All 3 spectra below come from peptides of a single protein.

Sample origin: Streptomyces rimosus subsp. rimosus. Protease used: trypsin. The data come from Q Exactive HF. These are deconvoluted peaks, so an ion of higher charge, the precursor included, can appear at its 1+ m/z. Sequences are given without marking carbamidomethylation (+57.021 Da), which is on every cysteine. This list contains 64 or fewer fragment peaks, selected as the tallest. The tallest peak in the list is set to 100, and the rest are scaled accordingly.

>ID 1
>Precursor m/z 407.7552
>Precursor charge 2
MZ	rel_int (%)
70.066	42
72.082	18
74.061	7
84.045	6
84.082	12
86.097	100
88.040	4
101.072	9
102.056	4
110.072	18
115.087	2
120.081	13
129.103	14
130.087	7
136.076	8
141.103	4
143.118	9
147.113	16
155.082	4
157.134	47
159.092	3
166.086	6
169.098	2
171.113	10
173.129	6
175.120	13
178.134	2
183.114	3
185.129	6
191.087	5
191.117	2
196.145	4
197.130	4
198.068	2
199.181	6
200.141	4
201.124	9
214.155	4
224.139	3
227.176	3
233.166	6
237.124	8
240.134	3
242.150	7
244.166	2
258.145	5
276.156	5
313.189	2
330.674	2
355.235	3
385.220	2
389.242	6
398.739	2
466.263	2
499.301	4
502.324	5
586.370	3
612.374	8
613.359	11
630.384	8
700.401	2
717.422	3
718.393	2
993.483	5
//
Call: AIQLLEK
Confidence: very likely
Labelled peaks:
Imm-L/I	86.10
a2	157.13
y1	147.11
y1-H2O	129.10
Imm-K-NH3	84.08
y5-NH3	613.36
Imm-Q	101.07
y5-H2O	612.37
y5	630.38
internal IQ	242.15
y1-NH3	130.09
b2	185.13
internal LL-CO	199.18
y3	389.24
Imm-E-H2O	84.05
y4	502.32
y2	276.16
y2-H2O	258.15
Imm-E	102.06
internal IQ-CO	214.16
internal IQL	355.24
internal LL	227.18
b3	313.19

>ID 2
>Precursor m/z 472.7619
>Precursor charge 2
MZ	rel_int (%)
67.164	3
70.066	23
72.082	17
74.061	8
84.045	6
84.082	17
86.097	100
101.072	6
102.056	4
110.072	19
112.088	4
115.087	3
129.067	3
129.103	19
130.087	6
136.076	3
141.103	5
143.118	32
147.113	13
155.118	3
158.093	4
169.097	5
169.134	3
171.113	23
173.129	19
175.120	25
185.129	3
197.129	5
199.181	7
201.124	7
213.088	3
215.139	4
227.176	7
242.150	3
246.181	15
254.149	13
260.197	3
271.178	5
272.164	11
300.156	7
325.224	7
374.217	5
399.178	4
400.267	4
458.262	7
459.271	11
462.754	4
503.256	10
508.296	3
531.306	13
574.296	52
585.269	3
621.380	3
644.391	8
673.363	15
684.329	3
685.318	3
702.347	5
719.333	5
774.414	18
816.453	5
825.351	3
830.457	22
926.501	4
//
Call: GLTVAEQAR
Confidence: near certain
Labelled peaks:
Imm-L/I	86.10
y5	574.30
a2	143.12
y1	175.12
b2	171.11
internal TV-CO	173.13
y7	774.41
Imm-V	72.08
y6	673.36
b3-H2O	254.15
b3	272.16
y4	503.26
Imm-T	74.06
internal TV	201.12
internal VAE	300.16
Imm-E-H2O	84.05
Imm-Q	101.07
internal LT-H2O	197.13
y3	374.22
Imm-E	102.06
y1-NH3	158.09
Imm-R-NH3	112.09
internal LT	215.14

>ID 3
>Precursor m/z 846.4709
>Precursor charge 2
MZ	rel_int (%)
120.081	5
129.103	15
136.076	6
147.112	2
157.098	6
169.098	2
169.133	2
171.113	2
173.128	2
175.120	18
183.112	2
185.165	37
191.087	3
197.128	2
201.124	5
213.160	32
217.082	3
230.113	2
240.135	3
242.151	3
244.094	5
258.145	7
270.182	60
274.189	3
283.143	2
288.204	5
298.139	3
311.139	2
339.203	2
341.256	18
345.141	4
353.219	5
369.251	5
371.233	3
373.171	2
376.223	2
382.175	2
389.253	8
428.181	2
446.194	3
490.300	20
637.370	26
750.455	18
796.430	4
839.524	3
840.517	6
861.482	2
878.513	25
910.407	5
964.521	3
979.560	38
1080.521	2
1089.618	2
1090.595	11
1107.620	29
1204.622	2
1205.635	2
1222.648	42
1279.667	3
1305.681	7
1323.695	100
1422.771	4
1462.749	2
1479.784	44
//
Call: VLGVTDQTQLFTTIR
Confidence: near certain
Labelled peaks:
y11	1323.70
b3	270.18
y13	1479.78
y10	1222.65
y8	979.56
a2	185.17
b2	213.16
y9	1107.62
y5	637.37
y7	878.51
y4	490.30
y6	750.46
y1	175.12
a4	341.26
internal GV-CO	129.10
y9-NH3	1090.60
y3	389.25
y11-H2O	1305.68
internal GVT	258.15
internal GV	157.10
Imm-F	120.08
y2	288.20
b4	369.25
internal DQ	244.09
internal VT	201.12
b8-H2O	796.43
internal TDQ	345.14
y12	1422.77
internal GVT-H2O	240.14
internal LGVT	371.23
internal QL	242.15
internal TD	217.08
y7-NH3	861.48
internal LG	171.11
y9-H2O	1089.62
internal QT	230.11
internal VT-CO	173.13
y13-NH3	1462.75
internal VT-H2O	183.11
internal GVTD	373.17

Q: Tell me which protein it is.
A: Alkaline phosphatase (phoA2, A0ABY3Z2N8).

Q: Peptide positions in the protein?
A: GLTVAEQAR (225-233), AIQLLEK (307-313), VLGVTDQTQLFTTIR (440-454).

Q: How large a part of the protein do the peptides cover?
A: 7% coverage, from 31 of 460 residues.